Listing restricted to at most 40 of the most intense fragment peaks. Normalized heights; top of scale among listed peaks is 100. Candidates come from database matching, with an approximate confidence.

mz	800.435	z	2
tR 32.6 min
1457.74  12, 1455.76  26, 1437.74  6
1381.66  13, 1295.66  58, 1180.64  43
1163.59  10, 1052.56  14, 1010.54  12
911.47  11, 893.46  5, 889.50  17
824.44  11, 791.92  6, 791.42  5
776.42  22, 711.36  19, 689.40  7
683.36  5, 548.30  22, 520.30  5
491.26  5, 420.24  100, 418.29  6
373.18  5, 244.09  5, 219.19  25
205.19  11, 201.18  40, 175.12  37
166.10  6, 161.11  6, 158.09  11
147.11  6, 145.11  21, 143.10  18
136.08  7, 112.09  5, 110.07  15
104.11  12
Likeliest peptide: (itraq8)-DQYLSVVTNTR (confidence 99%)
Mods: an iTRAQ 8-plex tag on the N-terminus; Bonds covered: 8 of 10; From protein: GCHV-induced protein 1 (Gig1, D5KZW6); Location: 160-170; Precursor neutral mass: 1598.855 Da
Matched peaks:
imm. R-NH3	112.09
imm. Y	136.08
y1-NH3	158.09
y1	175.12
y3-NH3	373.18
b1	420.24
y4	491.26
a2	520.30
b2	548.30
a3	683.36
y6	689.40
b3	711.36
y7	776.42
p-H2O++	791.42
p-NH3++	791.92
b4	824.44
y8	889.50
b5-H2O	893.46
b5	911.47
b6	1010.54
y9	1052.56
y10-NH3	1163.59
y10	1180.64

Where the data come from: For digestion, trypsin was used. MS instrument: Q Exactive.